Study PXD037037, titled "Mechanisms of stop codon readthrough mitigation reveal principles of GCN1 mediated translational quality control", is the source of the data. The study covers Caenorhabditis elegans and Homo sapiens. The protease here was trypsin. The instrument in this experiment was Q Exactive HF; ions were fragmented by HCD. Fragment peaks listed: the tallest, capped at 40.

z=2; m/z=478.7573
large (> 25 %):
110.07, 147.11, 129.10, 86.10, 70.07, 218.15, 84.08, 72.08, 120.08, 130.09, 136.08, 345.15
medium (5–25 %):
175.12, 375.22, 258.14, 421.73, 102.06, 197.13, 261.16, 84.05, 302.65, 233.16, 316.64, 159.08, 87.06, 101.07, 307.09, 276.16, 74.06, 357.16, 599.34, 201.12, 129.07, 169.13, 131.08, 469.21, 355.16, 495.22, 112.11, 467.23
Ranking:
- NPEQIVEK	0.99
Modified residues: none
Formula: C41H69N11O15
Calculated monoisotopic mass: 955.4975 Da
Intensity explained: 52%
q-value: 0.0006
From protein: Glutathione S-transferase kappa 1 (gstk-1, Q09652)
Taxon: Caenorhabditis elegans
Peak identities:
147.11 → y1
276.16 → y2
375.22 → y3
421.73 → y7^2+
129.10 → y1-H2O
130.09 → y1-NH3
258.14 → y2-H2O
599.34 → y5-NH3
87.06 → a1
355.16 → PEQ internal
70.07 → imm(P)
72.08 → imm(V)
84.05 → imm(E-H2O)
84.08 → imm(K-NH3)
86.10 → imm(L/I)
101.07 → imm(Q)
102.06 → imm(E)